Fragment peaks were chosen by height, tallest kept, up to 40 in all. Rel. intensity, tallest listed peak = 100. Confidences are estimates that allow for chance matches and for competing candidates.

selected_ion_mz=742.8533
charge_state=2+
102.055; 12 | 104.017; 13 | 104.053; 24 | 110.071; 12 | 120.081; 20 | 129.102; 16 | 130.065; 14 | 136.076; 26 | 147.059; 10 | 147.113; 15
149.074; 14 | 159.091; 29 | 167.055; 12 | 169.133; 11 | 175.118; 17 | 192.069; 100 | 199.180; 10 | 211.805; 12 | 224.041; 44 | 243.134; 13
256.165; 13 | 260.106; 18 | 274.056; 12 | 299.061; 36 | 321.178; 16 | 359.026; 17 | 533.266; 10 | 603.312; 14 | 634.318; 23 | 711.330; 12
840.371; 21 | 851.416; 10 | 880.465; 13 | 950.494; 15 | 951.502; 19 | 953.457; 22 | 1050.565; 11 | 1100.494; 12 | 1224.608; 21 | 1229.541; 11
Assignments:
102.055  imm E
104.053  imm M
120.081  imm F
129.102  y1-H2O
147.113  y1
256.165  b3
321.178  y3
711.330  y6
840.371  y7
953.457  y8
1100.494  y9
1229.541  y10
Peptide: AAIEM[Oxidation]LENEFSSK, very high
Molecular formula: C63H101N15O24S | Theoretical neutral mass: 1483.6865 Da | Precursor error: +3.8 ppm | Intensity explained: 26% | Cleavages seen: 7 of 12 | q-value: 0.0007 | Protein's organism: Bacillus subtilis | Measured neutral mass: 1483.692 Da

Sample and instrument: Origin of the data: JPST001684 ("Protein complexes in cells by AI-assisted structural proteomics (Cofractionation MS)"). Sample species: Bacillus subtilis subsp. subtilis str. 168. Proteolysis was carried out with trypsin. Data acquired on Q Exactive.